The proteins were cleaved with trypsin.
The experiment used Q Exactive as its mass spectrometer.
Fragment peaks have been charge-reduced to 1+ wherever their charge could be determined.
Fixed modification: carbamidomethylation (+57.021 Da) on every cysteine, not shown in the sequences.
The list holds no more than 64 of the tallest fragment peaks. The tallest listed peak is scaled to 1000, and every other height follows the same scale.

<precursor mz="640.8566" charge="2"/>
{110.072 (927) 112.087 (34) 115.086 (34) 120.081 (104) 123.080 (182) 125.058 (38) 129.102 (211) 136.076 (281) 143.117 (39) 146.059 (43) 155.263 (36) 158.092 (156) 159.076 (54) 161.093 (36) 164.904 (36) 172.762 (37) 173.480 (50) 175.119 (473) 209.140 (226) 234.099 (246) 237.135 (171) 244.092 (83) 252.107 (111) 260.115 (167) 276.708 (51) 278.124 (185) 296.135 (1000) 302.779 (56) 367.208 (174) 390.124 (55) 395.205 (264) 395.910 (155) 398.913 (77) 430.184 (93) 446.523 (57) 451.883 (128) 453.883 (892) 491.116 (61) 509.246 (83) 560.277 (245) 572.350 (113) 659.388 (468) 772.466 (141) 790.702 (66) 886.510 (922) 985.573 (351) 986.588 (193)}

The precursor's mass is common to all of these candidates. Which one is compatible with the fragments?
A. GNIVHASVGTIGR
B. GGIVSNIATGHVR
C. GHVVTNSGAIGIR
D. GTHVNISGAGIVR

GTHVNISGAGIVR, labeled D.

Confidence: confident, 99%
What each peak is: imm(H) 110.072; imm(R-NH3) 112.087; y1-NH3 158.092; b2 159.076; y1 175.119; internal HV-CO 209.140; internal HV 237.135; b3-H2O 278.124; b3 296.135; a4 367.208; b4 395.205; b5 509.246; y6 572.350; y7 659.388; y8 772.466; y9 886.510; y10 985.573